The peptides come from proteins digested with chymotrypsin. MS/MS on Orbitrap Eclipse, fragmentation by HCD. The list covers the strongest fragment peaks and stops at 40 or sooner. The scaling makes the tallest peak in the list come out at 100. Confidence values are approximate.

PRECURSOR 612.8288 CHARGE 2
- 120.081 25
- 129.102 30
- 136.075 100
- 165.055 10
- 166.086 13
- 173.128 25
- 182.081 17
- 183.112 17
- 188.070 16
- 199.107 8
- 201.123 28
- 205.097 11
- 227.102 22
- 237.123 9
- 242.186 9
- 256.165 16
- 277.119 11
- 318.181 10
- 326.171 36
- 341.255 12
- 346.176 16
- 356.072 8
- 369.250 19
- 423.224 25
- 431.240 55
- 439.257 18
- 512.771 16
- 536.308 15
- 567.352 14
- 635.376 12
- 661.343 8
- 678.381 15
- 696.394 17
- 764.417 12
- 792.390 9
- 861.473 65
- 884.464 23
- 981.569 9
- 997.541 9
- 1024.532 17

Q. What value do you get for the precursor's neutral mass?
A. The value is 1223.643 Da, the product of (m/z − 1.00728) and 2.

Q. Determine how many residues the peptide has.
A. It has 10 residues.

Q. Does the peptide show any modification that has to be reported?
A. No, nothing to report.

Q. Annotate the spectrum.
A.
mz,ion
136.075,immonium Y
861.473,y7
431.240,y7(2+)
326.171,internal PEV
201.123,b2
423.224,y3
173.128,a2
120.081,immonium F
227.102,internal PE
439.257,internal PEVL
183.112,b2-H2O
1024.532,y8
696.394,internal PEVLKE
512.771,y8(2+)
346.176,b3-H2O
536.308,y4
567.352,internal PEVLK
166.086,y1
341.255,internal VLK
635.376,y5
764.417,y6
277.119,y2-H2O
242.186,internal LK
199.107,internal PE-CO

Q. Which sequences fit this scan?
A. {"VTYPEVLKEF": "near certain, 99%"}

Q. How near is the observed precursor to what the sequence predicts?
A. The calculated m/z is 612.8292, so the error is -0.6 ppm.

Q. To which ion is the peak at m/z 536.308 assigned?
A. m/z: 536.308 | Ion: y4 | Description: the last 4 residues (LKEF), charge 1+

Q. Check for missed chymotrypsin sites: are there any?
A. Cleavage was missed after L7, for a total of 1.